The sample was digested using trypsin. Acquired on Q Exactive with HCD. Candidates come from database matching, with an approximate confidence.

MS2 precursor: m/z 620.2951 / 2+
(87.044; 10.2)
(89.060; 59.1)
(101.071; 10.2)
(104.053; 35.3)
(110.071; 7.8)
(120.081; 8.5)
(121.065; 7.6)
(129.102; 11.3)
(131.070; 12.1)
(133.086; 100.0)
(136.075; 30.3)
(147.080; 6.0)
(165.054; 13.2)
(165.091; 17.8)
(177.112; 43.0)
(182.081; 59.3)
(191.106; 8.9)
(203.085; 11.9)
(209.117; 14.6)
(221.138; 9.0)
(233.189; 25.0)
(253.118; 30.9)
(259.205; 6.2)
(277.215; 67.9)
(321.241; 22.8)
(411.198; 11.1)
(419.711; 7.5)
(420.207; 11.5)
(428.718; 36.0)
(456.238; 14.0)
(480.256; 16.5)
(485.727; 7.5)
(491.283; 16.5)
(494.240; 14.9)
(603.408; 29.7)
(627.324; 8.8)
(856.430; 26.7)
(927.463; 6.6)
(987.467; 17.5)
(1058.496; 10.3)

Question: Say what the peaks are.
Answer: 182.081 [y1], 428.718 [b7²⁺], 104.053 [immonium M], 253.118 [y2], 136.075 [immonium Y], 856.430 [b7], 987.467 [b8], 480.256 [b4], 494.240 [b8²⁺], 420.207 [b7-NH3²⁺], 101.071 [immonium Q], 627.324 [b5], 120.081 [immonium F], 110.071 [immonium H], 485.727 [b8-NH3²⁺], 419.711 [b7-H2O²⁺]

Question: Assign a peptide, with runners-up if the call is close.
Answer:
1) KDVHFTQMAY, confident, 99%